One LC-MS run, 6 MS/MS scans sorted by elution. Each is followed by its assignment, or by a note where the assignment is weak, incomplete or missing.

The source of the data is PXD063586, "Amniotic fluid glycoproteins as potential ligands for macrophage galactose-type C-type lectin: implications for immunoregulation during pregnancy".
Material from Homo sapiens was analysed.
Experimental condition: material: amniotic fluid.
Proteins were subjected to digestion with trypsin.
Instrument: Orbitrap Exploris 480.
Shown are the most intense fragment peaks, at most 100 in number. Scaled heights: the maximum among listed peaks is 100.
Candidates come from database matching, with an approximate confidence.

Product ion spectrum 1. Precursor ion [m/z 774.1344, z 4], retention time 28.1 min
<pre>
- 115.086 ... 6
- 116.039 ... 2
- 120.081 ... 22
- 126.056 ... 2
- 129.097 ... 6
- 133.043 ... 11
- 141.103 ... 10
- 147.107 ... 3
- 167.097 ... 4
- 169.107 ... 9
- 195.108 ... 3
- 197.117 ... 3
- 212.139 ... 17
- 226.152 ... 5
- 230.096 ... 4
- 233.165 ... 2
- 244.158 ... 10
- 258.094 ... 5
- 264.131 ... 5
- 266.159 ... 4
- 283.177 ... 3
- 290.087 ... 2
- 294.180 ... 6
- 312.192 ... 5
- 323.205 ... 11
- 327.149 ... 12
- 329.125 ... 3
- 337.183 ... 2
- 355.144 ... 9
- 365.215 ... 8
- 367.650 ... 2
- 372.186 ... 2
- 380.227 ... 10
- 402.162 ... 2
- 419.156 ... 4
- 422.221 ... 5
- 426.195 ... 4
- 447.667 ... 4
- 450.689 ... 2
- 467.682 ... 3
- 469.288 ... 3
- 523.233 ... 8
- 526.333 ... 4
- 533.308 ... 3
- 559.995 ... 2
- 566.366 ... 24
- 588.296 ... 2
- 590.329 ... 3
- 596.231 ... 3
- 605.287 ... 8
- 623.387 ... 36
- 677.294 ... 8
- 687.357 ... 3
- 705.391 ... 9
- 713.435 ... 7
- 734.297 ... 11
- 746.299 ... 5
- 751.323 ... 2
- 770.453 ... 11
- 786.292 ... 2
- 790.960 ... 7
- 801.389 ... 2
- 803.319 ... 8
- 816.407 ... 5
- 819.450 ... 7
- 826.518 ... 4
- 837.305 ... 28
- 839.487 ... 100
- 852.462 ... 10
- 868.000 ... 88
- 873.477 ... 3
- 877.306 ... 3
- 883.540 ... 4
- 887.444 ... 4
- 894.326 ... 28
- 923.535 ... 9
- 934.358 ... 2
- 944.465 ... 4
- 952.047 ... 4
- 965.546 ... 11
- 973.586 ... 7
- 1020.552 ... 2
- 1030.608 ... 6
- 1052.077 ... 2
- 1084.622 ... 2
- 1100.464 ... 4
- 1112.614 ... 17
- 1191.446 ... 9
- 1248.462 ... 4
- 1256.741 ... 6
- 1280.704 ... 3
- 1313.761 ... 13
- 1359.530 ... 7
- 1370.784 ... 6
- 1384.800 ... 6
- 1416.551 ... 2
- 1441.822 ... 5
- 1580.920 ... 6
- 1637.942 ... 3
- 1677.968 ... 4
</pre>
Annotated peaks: 566.366 y5 | 713.435 y6 | 826.518 y7 | 973.586 y8 | 1256.741 y11 | 1313.761 y12 | 1384.800 y13 | 1580.920 y15 | 790.960 y15++ | 1677.968 y16 | 839.487 y16++ | 559.995 y16+++ | 923.535 y18++ | 1052.077 y20++ | 734.297 b5 | 367.650 b5++ | 894.326 b6 | 447.667 b6++ | 1248.462 b9 | 1416.551 b11 | 329.125 b2-NH3 | 877.306 b6-NH3 | 294.180 internal-PPV | 323.205 internal-PPK | 355.144 internal-C(cam)PP | 523.233 internal-PPC(cam)PA | 533.308 internal-PAPPVA | 120.081 immonium F | 133.043 immonium C(cam)
Possible sequences:
1. K(cam)C(cam)C(cam)VEC(cam)PPC(cam)PAPPVAGPSVFLFPPKPK: 45%
2. (cam)-KC(cam)C(cam)VEC(cam)PPC(cam)PAPPVAGPSVFLFPPKPK: 20%
3. KC(cam)C(cam)VE(cam)C(cam)PPC(cam)PAPPVAGPSVFLFPPKPK: 5%

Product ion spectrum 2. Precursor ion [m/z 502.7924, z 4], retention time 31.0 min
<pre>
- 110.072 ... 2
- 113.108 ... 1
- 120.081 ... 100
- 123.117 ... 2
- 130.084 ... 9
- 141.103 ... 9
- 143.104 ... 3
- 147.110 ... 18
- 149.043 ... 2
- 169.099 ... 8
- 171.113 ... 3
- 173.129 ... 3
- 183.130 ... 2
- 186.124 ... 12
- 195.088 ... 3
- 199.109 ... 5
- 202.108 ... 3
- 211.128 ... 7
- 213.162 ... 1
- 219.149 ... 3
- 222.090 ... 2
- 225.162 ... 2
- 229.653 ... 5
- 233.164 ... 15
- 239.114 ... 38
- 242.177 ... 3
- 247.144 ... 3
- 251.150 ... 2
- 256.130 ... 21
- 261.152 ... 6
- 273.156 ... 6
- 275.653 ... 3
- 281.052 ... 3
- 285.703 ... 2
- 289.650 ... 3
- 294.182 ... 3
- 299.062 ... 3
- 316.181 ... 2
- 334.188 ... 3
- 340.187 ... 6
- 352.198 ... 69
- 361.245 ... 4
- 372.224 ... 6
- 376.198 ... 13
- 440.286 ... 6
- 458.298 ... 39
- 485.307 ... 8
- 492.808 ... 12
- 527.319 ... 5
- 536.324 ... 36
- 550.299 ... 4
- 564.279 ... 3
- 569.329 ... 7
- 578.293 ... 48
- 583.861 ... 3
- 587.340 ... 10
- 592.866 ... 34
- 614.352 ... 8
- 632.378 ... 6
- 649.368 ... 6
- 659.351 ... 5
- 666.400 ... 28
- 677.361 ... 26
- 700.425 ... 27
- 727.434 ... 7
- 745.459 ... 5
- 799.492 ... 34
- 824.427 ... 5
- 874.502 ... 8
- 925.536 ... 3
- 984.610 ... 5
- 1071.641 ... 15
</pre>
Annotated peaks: 147.110 y1 | 361.245 y3 | 458.298 y4 | 229.653 y4++ | 587.340 y5 | 700.425 y6 | 799.492 y7 | 984.610 y8 | 492.808 y8++ | 1071.641 y9 | 536.324 y9++ | 592.866 y10++ | 666.400 y11++ | 239.114 b2 | 352.198 b3 | 578.293 b5 | 289.650 b5++ | 677.361 b6 | 824.427 b7 | 130.084 y1-NH3 | 440.286 y4-H2O | 569.329 y5-H2O | 527.319 y9-H2O++ | 583.861 y10-H2O++ | 334.188 b3-H2O | 659.351 b6-H2O | 550.299 a5 | 649.368 a6 | 171.113 internal-PT-CO | 199.109 internal-PT | 219.149 internal-VF-CO | 247.144 internal-VF | 251.150 internal-HL | 273.156 internal-SK(cam) | 340.187 internal-LPE | 372.224 internal-SK(cam)V | 485.307 internal-LSK(cam)V | 110.072 immonium H | 120.081 immonium F
Possible sequences:
1. THLPEVFLSK(cam)VLEPTLK: 90%

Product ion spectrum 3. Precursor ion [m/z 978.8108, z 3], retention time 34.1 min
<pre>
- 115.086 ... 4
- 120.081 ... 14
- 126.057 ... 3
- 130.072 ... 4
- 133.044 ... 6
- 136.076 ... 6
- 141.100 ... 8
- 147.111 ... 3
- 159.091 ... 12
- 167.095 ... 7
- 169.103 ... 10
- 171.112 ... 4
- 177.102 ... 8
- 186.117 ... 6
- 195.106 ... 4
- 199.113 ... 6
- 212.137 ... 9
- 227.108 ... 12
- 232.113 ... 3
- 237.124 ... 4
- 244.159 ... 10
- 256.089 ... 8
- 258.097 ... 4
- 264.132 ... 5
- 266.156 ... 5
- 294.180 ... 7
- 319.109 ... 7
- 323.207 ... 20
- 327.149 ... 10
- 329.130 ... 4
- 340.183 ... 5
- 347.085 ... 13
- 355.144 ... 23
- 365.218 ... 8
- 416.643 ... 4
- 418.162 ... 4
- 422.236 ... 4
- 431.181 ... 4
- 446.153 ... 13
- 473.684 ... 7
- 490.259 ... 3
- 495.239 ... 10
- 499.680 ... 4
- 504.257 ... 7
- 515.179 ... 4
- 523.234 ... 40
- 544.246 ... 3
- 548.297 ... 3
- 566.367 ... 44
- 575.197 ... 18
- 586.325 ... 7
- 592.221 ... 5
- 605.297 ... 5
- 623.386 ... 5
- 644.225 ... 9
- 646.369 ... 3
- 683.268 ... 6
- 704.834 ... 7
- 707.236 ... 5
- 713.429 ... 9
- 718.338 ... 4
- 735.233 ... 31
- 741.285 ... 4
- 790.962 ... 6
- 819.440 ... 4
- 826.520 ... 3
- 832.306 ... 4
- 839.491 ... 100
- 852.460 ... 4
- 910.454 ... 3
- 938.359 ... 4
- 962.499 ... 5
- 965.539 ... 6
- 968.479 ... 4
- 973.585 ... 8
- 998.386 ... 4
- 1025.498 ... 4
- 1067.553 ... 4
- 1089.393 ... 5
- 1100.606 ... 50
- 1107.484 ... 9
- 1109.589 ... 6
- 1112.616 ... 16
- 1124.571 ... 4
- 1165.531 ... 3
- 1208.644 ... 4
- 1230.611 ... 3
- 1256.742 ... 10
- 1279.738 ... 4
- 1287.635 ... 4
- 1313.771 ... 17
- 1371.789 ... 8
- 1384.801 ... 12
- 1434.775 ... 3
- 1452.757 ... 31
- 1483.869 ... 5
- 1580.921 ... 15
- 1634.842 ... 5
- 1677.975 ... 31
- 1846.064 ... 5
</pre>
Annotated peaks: 147.111 y1 | 566.367 y5 | 713.429 y6 | 826.520 y7 | 973.585 y8 | 1256.742 y11 | 1313.771 y12 | 1384.801 y13 | 1483.869 y14 | 1580.921 y15 | 790.962 y15++ | 1677.975 y16 | 839.491 y16++ | 1846.064 y18 | 1100.606 y21++ | 347.085 b2 | 446.153 b3 | 575.197 b4 | 735.233 b5 | 418.162 a3 | 707.236 a5 | 171.112 internal-VA | 294.180 internal-PPV | 323.207 internal-PPK | 329.130 internal-C(cam)PA | 355.144 internal-C(cam)PP | 365.218 internal-APPV | 515.179 internal-C(cam)PPC(cam) | 523.234 internal-PPC(cam)PA | 120.081 immonium F | 133.044 immonium C(cam)
Possible sequences:
1. (+26)-C(cam)C(cam)VEC(cam)PPC(cam)PAPPVAGPSVFLFPPKPK: 90%

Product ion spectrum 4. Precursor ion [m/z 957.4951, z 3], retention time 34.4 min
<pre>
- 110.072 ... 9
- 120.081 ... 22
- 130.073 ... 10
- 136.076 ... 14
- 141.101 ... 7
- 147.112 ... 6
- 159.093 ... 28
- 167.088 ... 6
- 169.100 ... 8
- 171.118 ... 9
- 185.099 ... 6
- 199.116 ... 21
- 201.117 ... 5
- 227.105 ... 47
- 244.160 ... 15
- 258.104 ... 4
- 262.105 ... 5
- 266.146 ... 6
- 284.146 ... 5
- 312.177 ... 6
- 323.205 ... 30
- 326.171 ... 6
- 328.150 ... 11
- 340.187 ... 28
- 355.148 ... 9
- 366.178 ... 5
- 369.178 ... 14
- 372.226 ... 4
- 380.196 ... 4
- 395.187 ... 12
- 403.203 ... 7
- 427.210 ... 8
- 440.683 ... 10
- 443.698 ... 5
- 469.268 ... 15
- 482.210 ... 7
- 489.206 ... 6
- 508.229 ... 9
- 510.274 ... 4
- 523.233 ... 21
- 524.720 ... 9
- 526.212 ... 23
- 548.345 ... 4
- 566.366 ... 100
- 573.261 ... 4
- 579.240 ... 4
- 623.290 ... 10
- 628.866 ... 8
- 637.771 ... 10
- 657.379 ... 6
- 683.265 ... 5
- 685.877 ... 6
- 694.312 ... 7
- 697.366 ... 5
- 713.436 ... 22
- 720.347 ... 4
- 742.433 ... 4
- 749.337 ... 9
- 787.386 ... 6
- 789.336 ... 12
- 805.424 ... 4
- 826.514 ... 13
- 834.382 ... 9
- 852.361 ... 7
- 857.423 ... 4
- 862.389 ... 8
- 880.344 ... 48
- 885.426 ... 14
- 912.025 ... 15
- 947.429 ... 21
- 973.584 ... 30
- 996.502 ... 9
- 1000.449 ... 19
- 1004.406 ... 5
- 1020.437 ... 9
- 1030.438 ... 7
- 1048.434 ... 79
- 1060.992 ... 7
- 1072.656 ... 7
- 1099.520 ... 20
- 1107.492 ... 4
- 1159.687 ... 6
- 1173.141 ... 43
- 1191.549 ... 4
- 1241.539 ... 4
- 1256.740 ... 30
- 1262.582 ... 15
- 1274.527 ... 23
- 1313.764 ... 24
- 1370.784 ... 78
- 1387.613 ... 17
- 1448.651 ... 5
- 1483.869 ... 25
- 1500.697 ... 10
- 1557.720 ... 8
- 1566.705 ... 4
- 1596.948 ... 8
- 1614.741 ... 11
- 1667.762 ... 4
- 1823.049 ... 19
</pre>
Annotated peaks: 147.112 y1 | 566.366 y5 | 713.436 y6 | 826.514 y7 | 973.584 y8 | 1072.656 y9 | 1159.687 y10 | 1256.740 y11 | 628.866 y11++ | 1313.764 y12 | 657.379 y12++ | 1370.784 y13 | 1483.869 y14 | 742.433 y14++ | 1596.948 y15 | 1823.049 y17 | 912.025 y17++ | 1173.141 y22++ | 366.178 b3 | 526.212 b4 | 880.344 b7 | 489.206 b8++ | 1048.434 b9 | 524.720 b9++ | 1274.527 b11 | 637.771 b11++ | 1387.613 b12 | 694.312 b12++ | 1500.697 b13 | 1557.720 b14 | 1614.741 b15 | 1020.437 a9 | 227.105 internal-PE | 323.205 internal-PPK | 340.187 internal-PEL | 523.233 internal-PPC(cam)PA | 110.072 immonium H | 120.081 immonium F
Possible sequences:
1. (+26)-THTC(cam)PPC(cam)PAPELLGGPSVFLFPPKPK: 70%

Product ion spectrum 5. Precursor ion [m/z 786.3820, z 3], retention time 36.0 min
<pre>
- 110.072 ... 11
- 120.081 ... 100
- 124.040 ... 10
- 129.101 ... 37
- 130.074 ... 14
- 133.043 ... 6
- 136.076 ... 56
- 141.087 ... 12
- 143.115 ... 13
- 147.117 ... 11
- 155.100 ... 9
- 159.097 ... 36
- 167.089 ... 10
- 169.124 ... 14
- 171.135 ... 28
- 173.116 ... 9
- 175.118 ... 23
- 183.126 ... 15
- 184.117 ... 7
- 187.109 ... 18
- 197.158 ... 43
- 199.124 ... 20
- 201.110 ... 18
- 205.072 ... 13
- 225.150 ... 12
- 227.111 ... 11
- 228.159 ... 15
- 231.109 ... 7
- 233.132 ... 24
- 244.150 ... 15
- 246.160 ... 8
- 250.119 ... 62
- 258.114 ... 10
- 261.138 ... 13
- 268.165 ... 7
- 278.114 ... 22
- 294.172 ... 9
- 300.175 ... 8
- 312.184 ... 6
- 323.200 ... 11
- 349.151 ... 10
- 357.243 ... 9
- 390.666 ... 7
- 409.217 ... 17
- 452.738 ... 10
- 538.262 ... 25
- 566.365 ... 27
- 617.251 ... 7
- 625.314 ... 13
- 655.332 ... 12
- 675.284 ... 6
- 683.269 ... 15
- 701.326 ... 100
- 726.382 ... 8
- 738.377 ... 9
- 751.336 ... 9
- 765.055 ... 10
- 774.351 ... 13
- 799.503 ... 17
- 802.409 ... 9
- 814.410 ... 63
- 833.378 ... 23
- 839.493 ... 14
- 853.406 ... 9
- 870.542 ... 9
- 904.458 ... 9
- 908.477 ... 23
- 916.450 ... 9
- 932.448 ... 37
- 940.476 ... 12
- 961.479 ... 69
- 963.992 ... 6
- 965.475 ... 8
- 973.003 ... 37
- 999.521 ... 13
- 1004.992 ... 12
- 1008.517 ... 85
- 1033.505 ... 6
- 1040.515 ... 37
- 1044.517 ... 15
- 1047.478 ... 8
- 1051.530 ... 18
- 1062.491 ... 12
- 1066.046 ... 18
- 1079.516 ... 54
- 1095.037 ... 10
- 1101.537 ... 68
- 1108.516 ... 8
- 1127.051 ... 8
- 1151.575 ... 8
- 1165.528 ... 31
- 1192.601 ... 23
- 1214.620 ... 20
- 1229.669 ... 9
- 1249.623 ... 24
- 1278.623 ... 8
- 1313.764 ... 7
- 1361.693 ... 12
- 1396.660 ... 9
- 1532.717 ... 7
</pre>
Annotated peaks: 175.118 y1 | 409.217 y3 | 538.262 y4 | 701.326 y5 | 814.410 y6 | 961.479 y7 | 940.476 y15++ | 1004.992 y16++ | 1040.515 y17++ | 278.114 b2 | 349.151 b3 | 1151.575 b10 | 1396.660 b12 | 250.119 a2 | 120.081 immonium F | 136.076 immonium Y
Possible sequences:
1. NYAEAKDVFLGM(cam)FLYEYAR: 50%
2. NYAEAK(cam)DVFLGMFLYEYAR: 20%

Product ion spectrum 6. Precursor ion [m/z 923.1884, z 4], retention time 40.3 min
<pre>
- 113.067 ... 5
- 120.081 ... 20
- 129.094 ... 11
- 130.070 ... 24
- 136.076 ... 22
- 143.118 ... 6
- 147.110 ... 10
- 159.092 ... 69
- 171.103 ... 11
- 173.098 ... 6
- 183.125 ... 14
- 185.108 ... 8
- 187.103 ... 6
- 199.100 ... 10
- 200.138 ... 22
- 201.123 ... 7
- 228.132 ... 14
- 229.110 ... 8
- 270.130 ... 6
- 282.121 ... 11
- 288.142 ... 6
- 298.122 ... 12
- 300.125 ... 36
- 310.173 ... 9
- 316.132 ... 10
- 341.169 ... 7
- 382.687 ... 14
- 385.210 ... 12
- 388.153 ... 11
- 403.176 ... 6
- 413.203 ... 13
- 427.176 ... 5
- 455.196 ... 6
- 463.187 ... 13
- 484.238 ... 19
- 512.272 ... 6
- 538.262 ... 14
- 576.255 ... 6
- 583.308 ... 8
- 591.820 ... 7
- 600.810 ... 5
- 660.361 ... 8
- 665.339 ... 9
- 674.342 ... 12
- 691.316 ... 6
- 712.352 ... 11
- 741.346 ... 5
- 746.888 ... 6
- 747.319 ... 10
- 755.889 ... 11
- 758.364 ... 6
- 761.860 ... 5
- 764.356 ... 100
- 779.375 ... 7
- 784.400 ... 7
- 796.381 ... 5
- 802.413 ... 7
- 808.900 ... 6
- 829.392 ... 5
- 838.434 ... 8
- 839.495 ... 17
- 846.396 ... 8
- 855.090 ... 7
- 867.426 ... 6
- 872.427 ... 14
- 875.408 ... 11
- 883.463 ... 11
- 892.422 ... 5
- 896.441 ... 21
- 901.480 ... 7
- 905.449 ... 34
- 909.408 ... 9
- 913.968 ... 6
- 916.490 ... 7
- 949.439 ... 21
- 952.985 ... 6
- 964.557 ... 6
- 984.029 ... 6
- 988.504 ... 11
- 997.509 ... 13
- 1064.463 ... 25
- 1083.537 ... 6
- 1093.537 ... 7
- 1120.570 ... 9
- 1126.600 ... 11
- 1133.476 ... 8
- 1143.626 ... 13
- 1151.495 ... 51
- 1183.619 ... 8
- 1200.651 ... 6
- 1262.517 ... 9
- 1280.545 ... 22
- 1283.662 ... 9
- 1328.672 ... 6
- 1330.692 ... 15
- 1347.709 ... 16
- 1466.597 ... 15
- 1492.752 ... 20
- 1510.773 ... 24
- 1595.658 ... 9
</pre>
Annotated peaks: 147.110 y1 | 310.173 y2 | 538.262 y4 | 764.356 y6 | 382.687 y6++ | 892.422 y7 | 949.439 y8 | 1064.463 y9 | 1151.495 y10 | 576.255 y10++ | 1280.545 y11 | 1466.597 y12 | 1595.658 y13 | 1143.626 b10 | 1200.651 b11 | 1347.709 b12 | 1510.773 b13 | 755.889 b13++ | 905.449 b16++ | 997.509 b18++ | 747.319 y6-NH3 | 1133.476 y10-H2O | 1262.517 y11-H2O | 1126.600 b10-NH3 | 1183.619 b11-NH3 | 591.820 b11-H2O++ | 1330.692 b12-NH3 | 1492.752 b13-H2O | 746.888 b13-H2O++ | 896.441 b16-H2O++ | 952.985 b17-H2O++ | 988.504 b18-H2O++ | 200.138 internal-QV-CO | 201.123 internal-SL | 228.132 internal-QV | 316.132 internal-EW | 413.203 internal-PSDI | 484.238 internal-PSDIA | 583.308 internal-PSDIAV | 120.081 immonium F | 136.076 immonium Y | 159.092 immonium W
Possible sequences:
1. NQVSLTC(cam)LVKGFYPSDIAVEWESN(deam)GQPENNYK isolated at M+2: 90%